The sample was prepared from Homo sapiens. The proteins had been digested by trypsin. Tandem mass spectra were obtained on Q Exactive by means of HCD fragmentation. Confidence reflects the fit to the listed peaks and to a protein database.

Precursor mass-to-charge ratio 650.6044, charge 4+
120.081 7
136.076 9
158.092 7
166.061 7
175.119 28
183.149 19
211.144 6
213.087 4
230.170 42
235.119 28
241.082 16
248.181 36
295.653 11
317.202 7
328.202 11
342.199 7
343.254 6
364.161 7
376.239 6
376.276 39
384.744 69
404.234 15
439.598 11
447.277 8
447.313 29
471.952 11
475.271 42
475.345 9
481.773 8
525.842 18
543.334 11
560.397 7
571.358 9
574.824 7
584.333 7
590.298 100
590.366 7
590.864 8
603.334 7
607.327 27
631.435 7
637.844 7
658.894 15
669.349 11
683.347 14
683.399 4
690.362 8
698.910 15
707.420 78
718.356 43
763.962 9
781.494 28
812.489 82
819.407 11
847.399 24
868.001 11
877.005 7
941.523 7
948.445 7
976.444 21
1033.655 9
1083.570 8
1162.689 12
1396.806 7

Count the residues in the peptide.
Number of residues: 21.

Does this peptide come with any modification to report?
The answer is yes: a TMT 6/10/11-plex tag on the N-terminus.

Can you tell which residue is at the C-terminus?
That is arginine (R).

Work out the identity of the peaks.
| m/z | ion |
|---|---|
| 158.092 | y1-NH3 |
| 175.119 | y1 |
| 183.149 | internal PL-CO |
| 211.144 | internal PL |
| 230.170 | cleaved tag |
| 235.119 | internal PH |
| 317.202 | b1 |
| 364.161 | internal PHE |
| 376.239 | a2 |
| 404.234 | b2 |
| 439.598 | y11³⁺ |
| 447.277 | a3 |
| 471.952 | y12³⁺ |
| 475.271 | b3 |
| 525.842 | y9²⁺ |
| 571.358 | y5 |
| 590.298 | b4 |
| 590.366 | y10²⁺ |
| 590.864 | y10²⁺+i |
| 658.894 | y11²⁺ |
| 690.362 | a5 |
| 698.910 | y12-NH3²⁺ |
| 707.420 | y12²⁺ |
| 718.356 | b5 |
| 763.962 | y13²⁺ |
| 781.494 | y7 |
| 812.489 | y14²⁺ |
| 819.407 | a6 |
| 847.399 | b6 |
| 868.001 | y15-H2O²⁺ |
| 877.005 | y15²⁺ |
| 941.523 | y16²⁺ |
| 948.445 | a7 |
| 976.444 | b7 |
| 1033.655 | y9-NH3 |
| 1162.689 | y10-NH3 |
| 1396.806 | y12-NH3 |

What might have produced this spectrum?
- (+229.16)-SSADQEEPLPHELRPLPVLSR (confidence 99%)

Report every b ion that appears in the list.
b1, b2, b3, b4, b5, b6 and b7.

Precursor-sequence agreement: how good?
The deviation from the calculated m/z of 650.6065 is -3.2 ppm.